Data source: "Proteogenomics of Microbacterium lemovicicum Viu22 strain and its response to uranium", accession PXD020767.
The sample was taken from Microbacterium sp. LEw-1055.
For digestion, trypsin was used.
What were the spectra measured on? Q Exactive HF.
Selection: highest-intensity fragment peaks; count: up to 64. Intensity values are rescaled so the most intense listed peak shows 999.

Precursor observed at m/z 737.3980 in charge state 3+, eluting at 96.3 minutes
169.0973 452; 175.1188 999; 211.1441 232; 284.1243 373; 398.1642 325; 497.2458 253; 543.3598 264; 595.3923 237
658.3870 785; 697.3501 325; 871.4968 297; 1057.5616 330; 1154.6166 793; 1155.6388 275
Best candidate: VTQGDLTIEVPADNVDLVGVR (probable)
Modifications: none | Molecular formula: C95H160N26O34 | Intensity explained: 83% | Bonds covered: 6 of 20 | Observed mass: 2209.172 Da | Residues the ladder does not order: V1-V10, A12-D13, N14-V15, L17-V20
Peak annotations:
175.1188 → y1
543.3598 → y5
658.3870 → y6
871.4968 → y8
1057.5616 → y10
1154.6166 → y11
697.3501 → b7-H2O
169.0973 → int. PA
284.1243 → int. PAD
398.1642 → int. PADN